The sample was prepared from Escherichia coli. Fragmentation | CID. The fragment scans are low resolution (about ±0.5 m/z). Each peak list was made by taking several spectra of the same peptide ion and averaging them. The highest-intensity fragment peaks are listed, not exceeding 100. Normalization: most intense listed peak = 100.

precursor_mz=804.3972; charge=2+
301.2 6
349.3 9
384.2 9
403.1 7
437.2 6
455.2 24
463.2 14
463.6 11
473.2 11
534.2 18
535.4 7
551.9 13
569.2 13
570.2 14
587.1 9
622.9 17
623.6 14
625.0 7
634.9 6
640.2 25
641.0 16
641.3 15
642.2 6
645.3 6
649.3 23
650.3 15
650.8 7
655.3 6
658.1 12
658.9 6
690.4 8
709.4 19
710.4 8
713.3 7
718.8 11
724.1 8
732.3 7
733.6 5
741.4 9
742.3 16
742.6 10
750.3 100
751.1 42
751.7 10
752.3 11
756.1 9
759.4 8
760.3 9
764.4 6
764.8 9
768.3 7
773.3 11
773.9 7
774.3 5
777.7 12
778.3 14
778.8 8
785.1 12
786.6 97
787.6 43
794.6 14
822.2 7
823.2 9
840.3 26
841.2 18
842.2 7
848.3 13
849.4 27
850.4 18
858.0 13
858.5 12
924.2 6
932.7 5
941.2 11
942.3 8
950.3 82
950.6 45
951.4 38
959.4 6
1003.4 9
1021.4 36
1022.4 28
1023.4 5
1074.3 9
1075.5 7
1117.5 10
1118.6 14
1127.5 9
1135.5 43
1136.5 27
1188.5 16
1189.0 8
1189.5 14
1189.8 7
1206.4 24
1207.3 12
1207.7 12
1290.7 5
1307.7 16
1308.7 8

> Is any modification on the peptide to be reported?
No, none to report.

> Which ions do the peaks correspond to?
- b4, 301.2
- y3, 349.3
- b5-H2O, 384.2
- b6-H2O, 455.2
- y4, 463.2
- b6, 473.2
- y5, 534.2
- b7-H2O, 569.2
- b7-NH3, 570.2
- b7, 587.1
- b8-H2O, 640.2
- y13-H2O++, 645.3
- y6, 649.3
- y7-H2O, 732.3
- b9-NH3, 742.3
- y7, 750.3
- b9, 759.4
- b10-H2O, 840.3
- b10-H2O iso1, 841.2
- y8, 849.4
- y8 iso1, 850.4
- b10, 858.5
- y9, 950.3
- b11, 959.4
- y10-H2O, 1003.4
- y10, 1021.4
- y10 iso1, 1022.4
- y11-H2O or a13, 1117.5
- b13-H2O, 1127.5
- y11, 1135.5
- y11 iso1, 1136.5
- y12-H2O, 1188.5
- y12, 1206.4
- y12 iso1, 1207.3
- y13, 1307.7
- y13 iso1, 1308.7

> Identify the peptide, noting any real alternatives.
ATGATANATVTDANTTK, almost certain, 99%

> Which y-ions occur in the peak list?
y3, y4, y5, y6, y7, y8, y9, y10, y11, y12 and y13.

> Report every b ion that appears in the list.
b4, b6, b7, b9, b10 and b11.

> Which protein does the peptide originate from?
Flagellin (fliC, P04949), residues 259 to 275.

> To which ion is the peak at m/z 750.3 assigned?
The peak at m/z 750.3 belongs to y7, i.e. the last 7 residues (TDANTTK), charge 1+.